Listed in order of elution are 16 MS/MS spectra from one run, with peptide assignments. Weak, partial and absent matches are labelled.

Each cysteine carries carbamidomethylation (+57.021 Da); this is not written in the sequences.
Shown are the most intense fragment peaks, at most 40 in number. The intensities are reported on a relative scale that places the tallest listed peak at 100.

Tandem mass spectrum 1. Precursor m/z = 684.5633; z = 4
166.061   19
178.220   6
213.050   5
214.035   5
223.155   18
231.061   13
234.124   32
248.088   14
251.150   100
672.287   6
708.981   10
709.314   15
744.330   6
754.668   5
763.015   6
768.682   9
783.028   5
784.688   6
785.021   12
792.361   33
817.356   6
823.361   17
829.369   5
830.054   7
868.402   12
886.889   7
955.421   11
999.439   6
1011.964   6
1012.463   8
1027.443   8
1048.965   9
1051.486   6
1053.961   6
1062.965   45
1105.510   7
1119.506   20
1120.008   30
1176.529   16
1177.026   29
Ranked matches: {"LHPESKDDK(gg)HGSYEDAVHSGALND": 0.30, "LHPESK(gg)DDKHGSYEDAVHSGALND": 0.30}
The fragments leave the site open.
Neutral mass: 2734.224 Da
Peak identities for the leading candidate: b2 (251.150); b21^3+ (792.361); a2 (223.155); y2 (248.088); y2-NH3 (231.061); b20^3+ (768.682); b17^2+ iso1 (1012.463); b22^3+ (830.054); int. PESKDD (672.287); b17^2+ (1011.964)

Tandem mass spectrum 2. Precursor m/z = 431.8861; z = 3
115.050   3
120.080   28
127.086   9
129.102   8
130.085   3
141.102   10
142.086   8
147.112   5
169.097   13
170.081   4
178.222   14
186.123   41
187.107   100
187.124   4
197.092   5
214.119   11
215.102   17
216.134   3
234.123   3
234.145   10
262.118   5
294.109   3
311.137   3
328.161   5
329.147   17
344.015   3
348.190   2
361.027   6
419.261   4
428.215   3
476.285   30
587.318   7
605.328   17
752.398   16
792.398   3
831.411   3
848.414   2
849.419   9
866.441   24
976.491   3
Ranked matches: {"DVNVNFEK(gg)SK": 0.99}
Precursor mass error: +0.3 ppm | Neutral mass: 1292.636 Da
Peak identities: a2 (187.107); int. VN-CO (186.123); y3 (476.285); immonium F (120.080); y6 (866.441); b2 (215.102); b3 (329.147); y4 (605.328); y5 (752.398); int. VN (214.119); y2 (234.145); y6-NH3 (849.419); y1-H2O (129.102); y4-H2O (587.318); y1 (147.112); int. NVN (328.161); b2-H2O (197.092); int. NF (262.118); int. VN-CO iso1 (187.124); b4 (428.215); b3-H2O (311.137); y1-NH3 (130.085); y2-H2O (216.134); int. NF-CO (234.123)

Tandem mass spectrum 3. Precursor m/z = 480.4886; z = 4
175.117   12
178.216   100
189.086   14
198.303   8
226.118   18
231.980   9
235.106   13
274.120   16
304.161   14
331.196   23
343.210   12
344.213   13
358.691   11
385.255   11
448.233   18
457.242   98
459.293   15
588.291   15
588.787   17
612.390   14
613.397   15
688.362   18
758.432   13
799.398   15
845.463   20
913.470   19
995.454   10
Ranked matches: {"LCEK(gg)VFDPQNDKPSK": 0.90}
Precursor mass error: -0.1 ppm | Neutral mass: 1917.925 Da
Peak identities: y8^2+ (457.242); y3 (331.196); y8 (913.470); y6 (688.362); y8-H2O^2+ (448.233); int. PQ (226.118); y10^2+ iso1 (588.787); b2 (274.120); y10^2+ (588.291); y4 (459.293); y7-NH3 (799.398)

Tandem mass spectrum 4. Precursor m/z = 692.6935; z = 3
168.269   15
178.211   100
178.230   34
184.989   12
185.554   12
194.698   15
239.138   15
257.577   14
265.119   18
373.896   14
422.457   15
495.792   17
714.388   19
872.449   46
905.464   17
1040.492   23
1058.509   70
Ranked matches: {"YEKLEK(gg)IGEGTYGTVFK": 0.75, "YEK(gg)LEKIGEGTYGTVFK": 0.15}
The fragments leave the site open.
Neutral mass: 2075.059 Da
Peak identities for the leading candidate: y10 (1058.509); y8 (872.449); y10-H2O (1040.492); y6 (714.388); a2 (265.119); b6 (905.464); y4-NH3^2+ (239.138)

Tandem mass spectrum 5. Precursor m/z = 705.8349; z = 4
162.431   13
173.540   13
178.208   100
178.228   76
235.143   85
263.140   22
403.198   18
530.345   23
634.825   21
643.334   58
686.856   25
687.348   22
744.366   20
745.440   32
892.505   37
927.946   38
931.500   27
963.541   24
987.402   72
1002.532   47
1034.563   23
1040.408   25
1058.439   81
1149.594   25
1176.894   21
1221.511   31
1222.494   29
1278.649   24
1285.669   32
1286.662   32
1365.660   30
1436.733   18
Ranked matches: {"RLEENDDDAYLNSPWADNTALK(gg)R": 0.90}
Precursor mass error: -0.2 ppm | Neutral mass: 2819.310 Da
Peak identities: b9 (1058.439); b8 (987.402); y10^2+ (643.334); y8 (1002.532); y10 iso1 (1286.662); y10 (1285.669); b10 (1221.511); y7 (931.500); y11^2+ (686.856); y3 (530.345); y10-NH3^2+ (634.825)

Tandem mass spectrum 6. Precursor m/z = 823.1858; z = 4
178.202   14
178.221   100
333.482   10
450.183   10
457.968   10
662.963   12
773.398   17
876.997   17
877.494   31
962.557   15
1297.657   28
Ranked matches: {"GLHSK(gg)LTGAGGGGCGITLLKPGLEQPEVEATK": 0.50, "GLHSKLTGAGGGGCGITLLK(gg)PGLEQPEVEATK": 0.05}
The fragments leave the site open.
Neutral mass: 3288.714 Da
Peak identities for the leading candidate: y16^2+ iso1 (877.494); y12 (1297.657); y7 (773.398); y16^2+ (876.997)

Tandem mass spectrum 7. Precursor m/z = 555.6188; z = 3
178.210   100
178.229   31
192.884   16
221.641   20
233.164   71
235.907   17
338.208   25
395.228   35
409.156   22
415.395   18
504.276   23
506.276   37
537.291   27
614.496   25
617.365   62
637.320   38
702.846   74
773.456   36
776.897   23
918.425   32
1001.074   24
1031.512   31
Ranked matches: {"LFMK(gg)LGSMHSPFR": 0.90}
Precursor mass error: +1.1 ppm | Neutral mass: 1663.835 Da
Peak identities: y11^2+ (702.846); a2 (233.164); y10^2+ (637.320); y4 (506.276); y8 (918.425); y9 (1031.512)

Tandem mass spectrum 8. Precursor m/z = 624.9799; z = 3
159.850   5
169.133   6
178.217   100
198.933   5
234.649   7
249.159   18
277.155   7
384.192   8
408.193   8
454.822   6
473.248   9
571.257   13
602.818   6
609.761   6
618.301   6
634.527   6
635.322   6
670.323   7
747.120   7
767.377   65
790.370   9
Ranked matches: {"YLEEVMK(gg)VPVYCTK": 0.90}
Precursor mass error: +0.9 ppm | Neutral mass: 1871.918 Da
Peak identities: y6 (767.377); a2 (249.159); y4 (571.257); y3 (408.193); y6^2+ (384.192); b2 (277.155); y5 (670.323)

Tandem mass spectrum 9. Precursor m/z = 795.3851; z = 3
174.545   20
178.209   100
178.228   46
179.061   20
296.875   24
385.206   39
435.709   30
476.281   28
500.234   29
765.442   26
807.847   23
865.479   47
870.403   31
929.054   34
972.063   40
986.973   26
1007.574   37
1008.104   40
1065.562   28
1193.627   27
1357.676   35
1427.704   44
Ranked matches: {"(pyro)-QTTVSNSQQAYQEAFEISK(gg)K": 0.85}
Precursor mass error: +1.8 ppm | Neutral mass: 2383.133 Da
Peak identities: y6 (865.479); y11 (1427.704); b5 (500.234); y3 (476.281); y8 (1065.562); y9 (1193.627)

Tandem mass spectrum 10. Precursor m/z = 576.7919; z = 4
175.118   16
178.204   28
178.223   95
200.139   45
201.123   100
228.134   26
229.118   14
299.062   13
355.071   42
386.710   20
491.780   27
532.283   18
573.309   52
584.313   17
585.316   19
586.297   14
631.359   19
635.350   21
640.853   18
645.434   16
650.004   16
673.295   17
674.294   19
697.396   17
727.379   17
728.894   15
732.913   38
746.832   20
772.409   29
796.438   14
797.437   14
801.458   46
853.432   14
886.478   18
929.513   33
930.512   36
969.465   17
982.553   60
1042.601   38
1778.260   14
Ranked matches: {"DIEK(gg)ACQSIYPLHDVFVR": 0.90}
Precursor mass error: +0.7 ppm | Neutral mass: 2303.138 Da
Peak identities: a2 (201.123); y8 (982.553); y9^2+ (573.309); y6 (772.409); y8^2+ (491.780); y5 (635.350); y6^2+ (386.710); y1 (175.118); y12-NH3^2+ (728.894); b2 (229.118)

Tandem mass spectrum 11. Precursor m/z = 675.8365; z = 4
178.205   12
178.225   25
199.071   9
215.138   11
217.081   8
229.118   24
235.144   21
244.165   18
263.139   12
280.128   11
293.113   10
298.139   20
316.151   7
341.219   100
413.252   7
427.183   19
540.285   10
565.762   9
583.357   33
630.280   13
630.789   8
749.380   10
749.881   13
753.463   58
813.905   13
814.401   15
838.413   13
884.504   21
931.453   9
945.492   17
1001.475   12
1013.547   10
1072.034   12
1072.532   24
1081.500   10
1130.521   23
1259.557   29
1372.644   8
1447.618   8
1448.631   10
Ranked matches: {"ESVELPLTHPEYYEEMGIK(gg)PPK": 0.90}
Precursor mass error: +0.6 ppm | Neutral mass: 2699.317 Da
Peak identities: y3 (341.219); y6 (753.463); y4 (583.357); int. VE (229.118); y17^2+ iso1 (1072.532); y7 (884.504); b3-H2O (298.139); b4-H2O (427.183); y2 (244.165); y17^2+ (1072.034); int. LT (215.138); y8 (1013.547); int. EY (293.113); b2-H2O (199.071); b2 (217.081); int. GIK(gg) (413.252); b3 (316.151)

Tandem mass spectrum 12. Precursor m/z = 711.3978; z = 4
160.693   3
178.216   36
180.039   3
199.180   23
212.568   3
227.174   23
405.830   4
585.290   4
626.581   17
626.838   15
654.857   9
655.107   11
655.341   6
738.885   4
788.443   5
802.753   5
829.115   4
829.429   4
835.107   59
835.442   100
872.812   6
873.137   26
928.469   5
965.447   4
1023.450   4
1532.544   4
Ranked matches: {"LLLPGELAKHAVSEGTKAVTK(gg)YTSSK": 0.50}
Neutral mass: 2841.562 Da
Peak identities: y23^3+ iso1 (835.442); y23^3+ (835.107); b2 (227.174); a2 (199.180); y23^4+ (626.581); y23^4+ iso1 (626.838); y24^4+ iso1 (655.107); y24^4+ (654.857); y24^3+ (872.812); y7 (928.469); y22^3+ (802.753); y5 (585.290)

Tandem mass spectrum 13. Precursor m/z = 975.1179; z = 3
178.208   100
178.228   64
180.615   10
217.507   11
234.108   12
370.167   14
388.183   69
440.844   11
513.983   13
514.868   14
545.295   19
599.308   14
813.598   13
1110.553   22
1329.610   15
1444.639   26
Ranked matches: {"RPSQAEEQALSMDFK(gg)TLTEGDSPGSQ": 0.60}
Neutral mass: 2922.332 Da
Peak identities: y4 (388.183); b10 (1110.553); b11^2+ (599.308); y4-H2O (370.167); y2 (234.108)

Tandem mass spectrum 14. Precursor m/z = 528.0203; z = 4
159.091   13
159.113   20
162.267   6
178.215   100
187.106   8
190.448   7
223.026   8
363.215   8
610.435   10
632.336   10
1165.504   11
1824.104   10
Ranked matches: {"SVVNMEWDK(gg)IWAFNKK": 0.30, "SVVNMEWDKIWAFNK(gg)K": 0.25}
The fragments leave the site open.
Neutral mass: 2108.052 Da
Peak identities for the leading candidate: a2 (159.113); immonium W (159.091); y9^2+ (632.336); b2 (187.106)

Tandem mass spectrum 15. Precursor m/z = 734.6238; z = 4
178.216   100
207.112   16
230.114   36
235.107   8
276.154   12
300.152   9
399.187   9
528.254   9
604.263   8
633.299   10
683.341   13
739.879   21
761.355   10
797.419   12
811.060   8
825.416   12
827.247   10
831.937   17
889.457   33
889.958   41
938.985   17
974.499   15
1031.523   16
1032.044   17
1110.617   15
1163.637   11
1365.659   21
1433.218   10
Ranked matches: {"YAPTEAQLNAVDALIDSMSLAKK(gg)DEK": 0.55, "YAPTEAQLNAVDALIDSMSLAK(gg)KDEK": 0.30}
The fragments leave the site open.
Neutral mass: 2934.466 Da
Peak identities for the leading candidate: y15^2+ iso1 (889.958); y15^2+ (889.457); y11 (1365.659); y12^2+ (739.879); y14^2+ (831.937); y16^2+ (938.985); y18^2+ (1031.523); a2 (207.112); y17^2+ (974.499); y11^2+ (683.341); y2 (276.154); b7 (761.355); b6 (633.299); int. APTE (399.187); b2 (235.107)

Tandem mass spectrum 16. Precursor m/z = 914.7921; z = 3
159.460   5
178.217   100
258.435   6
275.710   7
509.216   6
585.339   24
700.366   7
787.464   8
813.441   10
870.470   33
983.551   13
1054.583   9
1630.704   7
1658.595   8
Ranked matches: {"EGNYK(gg)LAYELYTEALGIDPNNIK": 0.90}
Precursor mass error: -0.1 ppm | Neutral mass: 2741.354 Da
Peak identities: y8 (870.470); y5 (585.339); y9 (983.551); y7 (813.441); y10 (1054.583); y6 (700.366)

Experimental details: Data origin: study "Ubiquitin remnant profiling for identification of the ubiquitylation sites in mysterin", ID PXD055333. Taxonomy: Homo sapiens. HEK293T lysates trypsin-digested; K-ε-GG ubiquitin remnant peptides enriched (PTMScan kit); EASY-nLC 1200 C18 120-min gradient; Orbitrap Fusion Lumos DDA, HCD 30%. Proteins were proteolysed with trypsin. How were the spectra acquired? On Orbitrap Fusion Lumos, using HCD.